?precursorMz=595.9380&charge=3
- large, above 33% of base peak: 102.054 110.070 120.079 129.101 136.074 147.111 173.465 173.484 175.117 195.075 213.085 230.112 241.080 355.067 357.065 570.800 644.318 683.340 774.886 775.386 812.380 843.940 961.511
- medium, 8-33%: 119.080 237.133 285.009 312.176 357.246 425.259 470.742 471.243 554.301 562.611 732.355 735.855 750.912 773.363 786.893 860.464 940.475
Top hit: (-17.03)-QEEEM(+15.99)SLKEEELHR (prob. 99%)
PTMs: cyclisation to pyroglutamate on the N-terminus and oxidation on M5
Calculated monoisotopic mass: 1784.7887 Da
Backbone bonds with an ion: 10 of 13
Fragment annotation:
102.054 → imm. E
110.070 → imm. H
175.117 → y1
213.085 → a2
241.080 → b2
312.176 → y2
425.259 → y3
470.742 → y7(2+)
471.243 → y7(2+) 13C
554.301 → y4
570.800 → y9(2+)
644.318 → y10(2+)
683.340 → y5
773.363 → y12(2+)
812.380 → y6
940.475 → y7

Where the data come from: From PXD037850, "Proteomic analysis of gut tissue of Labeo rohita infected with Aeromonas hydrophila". The material is from Labeo rohita. Sample details: material: intestine tissue; treatment: vehicle (PBS injection); time: 48 hours post infection. The peptides result from digestion with trypsin. The measurements used Orbitrap Fusion as the mass spectrometer and HCD for fragmentation.